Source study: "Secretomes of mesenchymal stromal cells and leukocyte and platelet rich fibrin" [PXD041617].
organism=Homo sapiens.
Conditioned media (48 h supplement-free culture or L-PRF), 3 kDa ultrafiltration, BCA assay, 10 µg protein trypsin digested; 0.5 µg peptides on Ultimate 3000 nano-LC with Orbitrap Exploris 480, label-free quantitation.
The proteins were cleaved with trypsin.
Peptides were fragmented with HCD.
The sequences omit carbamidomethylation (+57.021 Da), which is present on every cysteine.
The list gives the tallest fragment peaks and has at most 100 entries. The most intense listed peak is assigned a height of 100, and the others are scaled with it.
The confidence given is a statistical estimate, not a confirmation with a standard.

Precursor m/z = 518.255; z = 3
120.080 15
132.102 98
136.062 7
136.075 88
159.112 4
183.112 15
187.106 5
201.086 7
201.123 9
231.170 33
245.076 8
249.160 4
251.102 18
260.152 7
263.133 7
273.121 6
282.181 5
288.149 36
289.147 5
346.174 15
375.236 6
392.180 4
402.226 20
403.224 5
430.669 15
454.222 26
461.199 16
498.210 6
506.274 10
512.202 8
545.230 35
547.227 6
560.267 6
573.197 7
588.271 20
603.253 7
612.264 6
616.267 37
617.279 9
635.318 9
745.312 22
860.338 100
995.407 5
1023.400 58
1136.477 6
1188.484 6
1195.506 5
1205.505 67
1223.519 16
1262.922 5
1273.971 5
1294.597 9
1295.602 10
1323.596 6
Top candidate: RMPCAEDYLSVVL, 0.99
Mods: only the fixed ones
Molecular formula: C67H109N17O21S2
Cleavages seen: 10 of 12
Taxon: Homo sapiens
Peptide ends: one end was not made by the enzyme
Peak assignments:
  132.102 y1+
  231.170 y2+
  288.149 b2+
  545.230 b4+
  273.121 b4++
  616.267 b5+
  745.312 b6+
  860.338 b7+
  430.669 b7++
  1023.400 b8+
  512.202 b8++
  1136.477 b9+
  1223.519 b10+
  612.264 b10++
  136.062 b2-NH3++
  1205.505 b10-H2O+
  603.253 b10-H2O++
  260.152 a2+
  588.271 a5+
  995.407 a8+
  159.112 SV-CO internal
  183.112 LS-H2O internal
  187.106 SV internal
  201.086 AE internal
  201.123 LS internal
  245.076 ED internal
  392.180 DYL internal
  573.197 PCAED internal
  136.075 immonium Y